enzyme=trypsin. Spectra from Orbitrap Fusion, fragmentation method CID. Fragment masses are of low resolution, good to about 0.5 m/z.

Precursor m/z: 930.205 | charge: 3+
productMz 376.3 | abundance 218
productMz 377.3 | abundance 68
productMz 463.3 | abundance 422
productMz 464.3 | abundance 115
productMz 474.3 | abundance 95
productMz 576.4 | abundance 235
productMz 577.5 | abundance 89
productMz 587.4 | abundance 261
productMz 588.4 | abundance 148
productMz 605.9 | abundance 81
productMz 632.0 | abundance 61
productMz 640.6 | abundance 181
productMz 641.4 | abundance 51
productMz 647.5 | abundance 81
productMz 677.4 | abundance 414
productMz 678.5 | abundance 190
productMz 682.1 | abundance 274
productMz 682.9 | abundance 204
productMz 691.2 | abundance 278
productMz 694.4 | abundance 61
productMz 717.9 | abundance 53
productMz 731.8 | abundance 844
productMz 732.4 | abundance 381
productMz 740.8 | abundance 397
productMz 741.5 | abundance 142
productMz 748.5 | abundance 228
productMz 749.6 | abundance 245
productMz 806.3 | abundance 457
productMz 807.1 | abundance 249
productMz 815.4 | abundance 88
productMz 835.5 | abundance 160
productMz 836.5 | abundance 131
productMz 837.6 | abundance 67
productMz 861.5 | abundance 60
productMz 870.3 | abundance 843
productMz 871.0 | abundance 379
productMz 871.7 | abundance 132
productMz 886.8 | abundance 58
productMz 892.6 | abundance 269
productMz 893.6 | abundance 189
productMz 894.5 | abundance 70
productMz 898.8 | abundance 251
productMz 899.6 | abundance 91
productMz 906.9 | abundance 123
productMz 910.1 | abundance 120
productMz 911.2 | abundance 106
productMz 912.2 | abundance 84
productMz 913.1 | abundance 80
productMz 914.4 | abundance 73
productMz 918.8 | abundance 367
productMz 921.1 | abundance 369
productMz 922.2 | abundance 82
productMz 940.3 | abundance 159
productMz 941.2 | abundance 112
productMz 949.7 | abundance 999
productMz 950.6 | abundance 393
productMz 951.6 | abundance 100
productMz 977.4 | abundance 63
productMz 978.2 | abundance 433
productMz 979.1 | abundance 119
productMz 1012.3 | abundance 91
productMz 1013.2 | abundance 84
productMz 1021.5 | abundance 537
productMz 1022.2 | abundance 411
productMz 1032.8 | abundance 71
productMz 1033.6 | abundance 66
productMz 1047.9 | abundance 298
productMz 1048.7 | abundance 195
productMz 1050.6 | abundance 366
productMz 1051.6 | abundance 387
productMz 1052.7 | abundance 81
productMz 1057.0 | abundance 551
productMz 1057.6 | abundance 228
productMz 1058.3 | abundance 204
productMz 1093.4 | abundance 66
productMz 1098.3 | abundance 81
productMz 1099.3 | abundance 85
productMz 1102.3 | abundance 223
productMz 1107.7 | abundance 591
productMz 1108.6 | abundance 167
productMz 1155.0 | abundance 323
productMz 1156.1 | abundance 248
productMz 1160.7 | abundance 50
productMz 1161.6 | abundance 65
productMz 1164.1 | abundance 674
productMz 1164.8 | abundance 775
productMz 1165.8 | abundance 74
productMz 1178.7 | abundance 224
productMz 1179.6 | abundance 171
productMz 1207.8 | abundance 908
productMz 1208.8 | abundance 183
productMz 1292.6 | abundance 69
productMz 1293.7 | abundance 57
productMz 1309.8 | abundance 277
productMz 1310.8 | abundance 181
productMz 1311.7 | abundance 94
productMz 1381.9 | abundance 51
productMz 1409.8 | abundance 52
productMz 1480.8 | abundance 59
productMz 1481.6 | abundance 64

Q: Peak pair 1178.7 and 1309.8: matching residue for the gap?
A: A residue mass of 131.0, that of methionine (M), matches the observed gap of 131.1.

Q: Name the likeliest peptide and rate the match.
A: [TMT6plex]-K[TMT6plex]PPPATGTATVMQTGGSATLSK[TMT6plex] - good, 90%

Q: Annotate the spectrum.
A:
ion	m/z
y1+	376.3
y1+ 13C	377.3
y2+	463.3
y2+ 13C	464.3
y3+	576.4
y3+ 13C	577.5
b1+	587.4
b9++	640.6
y4+	677.4
y4+ 13C	678.5
b10++	691.2
b11++	740.8
y5+	748.5
b12++	806.3
y6+	835.5
b13++ or y16++	870.3
y7+	892.6
y7+ 13C	893.6
b15-H2O++	940.3
b5+ or y8+	949.7
b17++	1021.5
y9+	1050.6
b18++	1057.0
b19-H2O++	1098.3
b7+	1107.7
b7+ 13C	1108.6
y10-H2O+	1160.7
y10-NH3+	1161.6
b20++	1164.1
y10+	1178.7
y10+ 13C	1179.6
y11+	1309.8
y11+ 13C	1310.8